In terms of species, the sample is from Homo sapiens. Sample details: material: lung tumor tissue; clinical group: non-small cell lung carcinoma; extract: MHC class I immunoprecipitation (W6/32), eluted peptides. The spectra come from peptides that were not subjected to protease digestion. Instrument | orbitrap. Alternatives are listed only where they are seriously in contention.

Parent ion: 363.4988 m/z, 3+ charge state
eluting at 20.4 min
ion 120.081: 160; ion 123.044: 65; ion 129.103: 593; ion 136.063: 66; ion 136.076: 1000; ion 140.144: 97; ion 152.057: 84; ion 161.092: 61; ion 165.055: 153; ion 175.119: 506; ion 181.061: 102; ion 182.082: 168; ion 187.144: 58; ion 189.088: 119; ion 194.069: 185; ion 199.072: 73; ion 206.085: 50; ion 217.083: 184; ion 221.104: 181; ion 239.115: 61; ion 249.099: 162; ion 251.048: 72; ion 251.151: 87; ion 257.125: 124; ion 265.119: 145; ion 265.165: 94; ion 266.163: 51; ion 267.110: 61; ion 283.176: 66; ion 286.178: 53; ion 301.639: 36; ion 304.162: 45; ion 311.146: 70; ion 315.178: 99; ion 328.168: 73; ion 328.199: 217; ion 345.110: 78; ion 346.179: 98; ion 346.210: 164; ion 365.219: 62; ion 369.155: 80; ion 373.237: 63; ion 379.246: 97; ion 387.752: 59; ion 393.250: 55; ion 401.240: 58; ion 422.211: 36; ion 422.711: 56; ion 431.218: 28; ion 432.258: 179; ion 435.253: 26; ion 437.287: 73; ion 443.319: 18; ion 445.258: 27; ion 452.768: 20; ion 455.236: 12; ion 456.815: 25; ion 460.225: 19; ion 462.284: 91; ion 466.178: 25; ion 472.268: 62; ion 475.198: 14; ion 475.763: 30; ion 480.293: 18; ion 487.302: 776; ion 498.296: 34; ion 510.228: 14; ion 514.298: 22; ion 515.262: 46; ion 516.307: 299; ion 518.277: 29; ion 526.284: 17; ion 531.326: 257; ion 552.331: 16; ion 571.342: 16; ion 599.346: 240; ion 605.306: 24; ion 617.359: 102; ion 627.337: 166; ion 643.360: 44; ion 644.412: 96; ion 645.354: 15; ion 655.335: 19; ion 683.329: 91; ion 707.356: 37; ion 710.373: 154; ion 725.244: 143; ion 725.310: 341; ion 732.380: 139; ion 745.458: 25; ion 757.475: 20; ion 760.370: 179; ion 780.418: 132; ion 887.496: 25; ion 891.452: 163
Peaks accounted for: 182.082 is y1; 466.178 is y3; 707.356 is y5; 422.711 is y6++; 510.228 is b4; 760.370 is b6; 265.119 is y2-CH4SO; 515.262 is y4-CH4SO; 643.360 is y5-CH4SO; 780.418 is y6-CH4SO; 605.306 is b5-H2O; 217.083 is a2; 732.380 is a6; 136.076 is Y immonium
Proposed sequence: DEHKLHM(ox)Y
Reliability: 99%
Other candidates: n/a
Theoretical neutral mass: 1087.4757 Da; Mass error: -1.0 ppm; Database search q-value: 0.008; Protein match: RAB11-binding protein RELCH (RELCH, Q9P260); Protein positions: 741-748; Species: Homo sapiens; Measured neutral mass: 1087.475 Da; Residues whose order the peaks leave open: D1-E2